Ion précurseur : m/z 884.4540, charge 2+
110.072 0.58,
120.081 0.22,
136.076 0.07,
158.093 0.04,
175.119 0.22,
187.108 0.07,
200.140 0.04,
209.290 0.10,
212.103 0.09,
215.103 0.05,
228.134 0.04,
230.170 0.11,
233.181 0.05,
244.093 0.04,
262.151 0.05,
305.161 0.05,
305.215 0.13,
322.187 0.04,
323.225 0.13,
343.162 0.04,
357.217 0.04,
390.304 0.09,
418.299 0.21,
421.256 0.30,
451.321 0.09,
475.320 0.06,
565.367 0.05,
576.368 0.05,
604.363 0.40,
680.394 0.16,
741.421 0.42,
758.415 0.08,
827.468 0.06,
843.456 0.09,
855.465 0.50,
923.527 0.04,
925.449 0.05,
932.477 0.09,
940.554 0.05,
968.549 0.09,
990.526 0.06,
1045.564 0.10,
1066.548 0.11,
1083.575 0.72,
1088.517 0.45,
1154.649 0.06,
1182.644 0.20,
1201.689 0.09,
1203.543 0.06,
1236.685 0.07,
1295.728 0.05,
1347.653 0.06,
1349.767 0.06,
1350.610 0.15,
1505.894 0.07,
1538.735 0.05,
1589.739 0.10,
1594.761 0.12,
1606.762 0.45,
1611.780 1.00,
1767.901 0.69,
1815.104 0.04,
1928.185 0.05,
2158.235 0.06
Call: (tmtpro)-LFDYFNQDVFR (0.99)
Mods: a TMTpro tag on the N-terminus | Monoisotopic mass: 1766.8953 Da | Error: -1.0 ppm | Bond coverage: 8 of 10 | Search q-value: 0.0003 | Organism: Python bivittatus | Neutral mass: 1766.893 Da | Residues the ladder does not order: N6-D8
Peak assignments:
110.072 0.58 [unknown],
120.081 0.22 [immonium F],
136.076 0.07 [immonium Y],
158.093 0.04 [y1-NH3],
175.119 0.22 [y1],
187.108 0.07 [unknown],
200.140 0.04 [unknown],
209.290 0.10 [unknown],
212.103 0.09 [unknown],
215.103 0.05 [unknown],
228.134 0.04 [unknown],
230.170 0.11 [unknown],
233.181 0.05 [unknown],
244.093 0.04 [unknown],
262.151 0.05 [unknown],
305.161 0.05 [y2-NH3],
305.215 0.13 [cleaved tag],
322.187 0.04 [y2],
323.225 0.13 [unknown],
343.162 0.04 [QDV internal],
357.217 0.04 [unknown],
390.304 0.09 [a1],
418.299 0.21 [b1],
421.256 0.30 [y3],
451.321 0.09 [unknown],
475.320 0.06 [unknown],
565.367 0.05 [b2],
576.368 0.05 [unknown],
604.363 0.40 [unknown],
680.394 0.16 [b3],
741.421 0.42 [unknown],
758.415 0.08 [unknown],
827.468 0.06 [unknown],
843.456 0.09 [b4],
855.465 0.50 [unknown],
923.527 0.04 [unknown],
925.449 0.05 [y7],
932.477 0.09 [unknown],
940.554 0.05 [unknown],
968.549 0.09 [unknown],
990.526 0.06 [b5],
1045.564 0.10 [unknown],
1066.548 0.11 [unknown],
1083.575 0.72 [unknown],
1088.517 0.45 [y8],
1154.649 0.06 [unknown],
1182.644 0.20 [unknown],
1201.689 0.09 [unknown],
1203.543 0.06 [y9],
1236.685 0.07 [unknown],
1295.728 0.05 [unknown],
1347.653 0.06 [b8],
1349.767 0.06 [unknown],
1350.610 0.15 [y10],
1505.894 0.07 [unknown],
1538.735 0.05 [unknown],
1589.739 0.10 [unknown],
1594.761 0.12 [unknown],
1606.762 0.45 [unknown],
1611.780 1.00 [unknown],
1767.901 0.69 [prec],
1815.104 0.04 [unknown],
1928.185 0.05 [unknown],
2158.235 0.06 [unknown]

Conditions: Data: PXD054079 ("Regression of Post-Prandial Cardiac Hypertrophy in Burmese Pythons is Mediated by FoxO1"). This sample is of Python bivittatus origin. Sample conditions: material: heart ventricle tissue; mixed: pooled feeding timepoints (TMT multiplex). The peptides result from digestion with trypsin. MS/MS acquired on Q Exactive HF-X. Fragment peaks have been charge-reduced to 1+ wherever their charge could be determined.